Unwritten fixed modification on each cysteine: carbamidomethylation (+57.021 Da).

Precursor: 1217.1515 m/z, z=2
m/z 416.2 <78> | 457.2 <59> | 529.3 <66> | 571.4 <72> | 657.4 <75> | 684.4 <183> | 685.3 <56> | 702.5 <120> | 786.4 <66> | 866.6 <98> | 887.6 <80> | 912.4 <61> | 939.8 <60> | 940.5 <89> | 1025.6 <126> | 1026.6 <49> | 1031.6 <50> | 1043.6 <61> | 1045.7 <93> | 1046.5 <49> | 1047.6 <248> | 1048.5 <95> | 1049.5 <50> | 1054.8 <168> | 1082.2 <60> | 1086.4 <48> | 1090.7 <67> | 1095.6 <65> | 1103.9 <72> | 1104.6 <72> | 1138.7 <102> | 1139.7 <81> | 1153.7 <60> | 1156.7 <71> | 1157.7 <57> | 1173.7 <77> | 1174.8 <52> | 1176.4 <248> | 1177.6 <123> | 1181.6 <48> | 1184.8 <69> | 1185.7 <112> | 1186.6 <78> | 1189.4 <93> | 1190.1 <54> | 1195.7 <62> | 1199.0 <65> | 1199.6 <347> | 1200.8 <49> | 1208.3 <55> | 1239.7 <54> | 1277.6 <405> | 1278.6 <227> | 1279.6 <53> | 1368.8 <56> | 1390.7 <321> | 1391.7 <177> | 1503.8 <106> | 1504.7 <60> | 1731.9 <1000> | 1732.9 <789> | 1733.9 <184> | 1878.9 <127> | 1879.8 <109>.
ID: LIVAGTFPMLLTECTEQLGLAR
Reliability: 0.99
Runners-up: none
PTMs: only the fixed ones
Chemical formula: C108H181N27O32S2
Theoretical neutral mass: 2432.2807 Da
Mass error: +3.2 ppm
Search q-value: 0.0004
Ion assignments: 416.2: y(4)+ | 529.3: y(5)+ | 657.4: y(6)+ | 786.4: y(7)+ | 887.6: y(8)+ | 1047.6: y(9)+ | 1176.4: y(10)+ | 1277.6: y(11)+ | 1390.7: y(12)+ | 1503.8: y(13)+ | 1731.9: y(15)+ | 866.6: y(15)++ | 1878.9: y(16)+ | 1054.8: y(19)++ | 702.5: b(7)+ | 1043.6: b(10)+ | 1156.7: b(11)+ | 1045.7: y(19)-H2O++ | 684.4: b(7)-H2O+ | 912.4: b(9)-H2O+ | 1025.6: b(10)-H2O+ | 1138.7: b(11)-H2O+ | 1239.7: b(12)-H2O+ | 1368.8: b(13)-H2O+ | 1208.3: precursor-H2O++ | 1048.5: y(9)+ M+1 | 1139.7: b(11)-H2O+ M+1 | 1157.7: b(11)+ M+1 | 1177.6: y(10)+ M+1 | 1278.6: y(11)+ M+1 | 1391.7: y(12)+ M+1 | 1504.7: y(13)+ M+1 | 1732.9: y(15)+ M+1 | 1879.8: y(16)+ M+1

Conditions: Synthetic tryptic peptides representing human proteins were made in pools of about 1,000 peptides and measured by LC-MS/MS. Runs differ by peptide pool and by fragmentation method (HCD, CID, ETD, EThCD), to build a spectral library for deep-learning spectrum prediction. Sample details: run type: standard; material: synthetic tryptic peptide pool. Spectra were recorded on Orbitrap Fusion ETD using CID fragmentation. Fragment m/z values are accurate only to about 0.5. Sample: chemically synthesised peptides.